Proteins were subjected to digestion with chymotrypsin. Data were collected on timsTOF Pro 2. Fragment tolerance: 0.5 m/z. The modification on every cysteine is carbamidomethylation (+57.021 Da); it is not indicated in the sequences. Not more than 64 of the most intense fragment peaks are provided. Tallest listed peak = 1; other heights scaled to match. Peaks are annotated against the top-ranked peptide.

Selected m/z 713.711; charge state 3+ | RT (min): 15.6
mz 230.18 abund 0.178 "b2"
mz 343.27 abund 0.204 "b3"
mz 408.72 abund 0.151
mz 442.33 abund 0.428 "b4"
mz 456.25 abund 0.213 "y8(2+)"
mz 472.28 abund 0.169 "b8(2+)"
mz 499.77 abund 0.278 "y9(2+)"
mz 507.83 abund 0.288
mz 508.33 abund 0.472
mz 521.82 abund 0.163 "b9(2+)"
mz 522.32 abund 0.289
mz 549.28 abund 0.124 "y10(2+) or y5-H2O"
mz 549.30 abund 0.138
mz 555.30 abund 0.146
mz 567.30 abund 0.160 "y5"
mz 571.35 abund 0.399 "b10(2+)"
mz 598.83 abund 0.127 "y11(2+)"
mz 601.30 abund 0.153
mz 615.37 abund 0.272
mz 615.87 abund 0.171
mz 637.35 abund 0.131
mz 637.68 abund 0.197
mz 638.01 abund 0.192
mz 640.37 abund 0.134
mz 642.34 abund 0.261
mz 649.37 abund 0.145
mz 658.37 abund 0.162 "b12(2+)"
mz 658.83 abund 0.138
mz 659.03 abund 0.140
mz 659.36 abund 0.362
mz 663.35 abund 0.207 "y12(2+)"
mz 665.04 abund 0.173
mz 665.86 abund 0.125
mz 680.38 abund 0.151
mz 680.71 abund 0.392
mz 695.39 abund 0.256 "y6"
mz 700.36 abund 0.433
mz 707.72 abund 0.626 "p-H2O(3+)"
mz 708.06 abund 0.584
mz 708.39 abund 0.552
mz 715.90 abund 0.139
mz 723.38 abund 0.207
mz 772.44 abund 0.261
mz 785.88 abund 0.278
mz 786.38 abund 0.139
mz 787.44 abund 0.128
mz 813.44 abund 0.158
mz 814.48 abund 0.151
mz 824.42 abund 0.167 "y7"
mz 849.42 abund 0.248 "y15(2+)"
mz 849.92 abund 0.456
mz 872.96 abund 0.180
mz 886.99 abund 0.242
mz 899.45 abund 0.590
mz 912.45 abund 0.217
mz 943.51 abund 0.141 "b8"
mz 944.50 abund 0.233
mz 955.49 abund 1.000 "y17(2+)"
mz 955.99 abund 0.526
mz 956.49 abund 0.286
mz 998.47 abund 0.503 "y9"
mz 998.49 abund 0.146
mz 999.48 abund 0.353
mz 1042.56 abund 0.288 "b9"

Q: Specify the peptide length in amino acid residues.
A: It has 19 residues.

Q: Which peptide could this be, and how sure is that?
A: TKLVKEDEVVSSEKAKDSF - very strong, 99%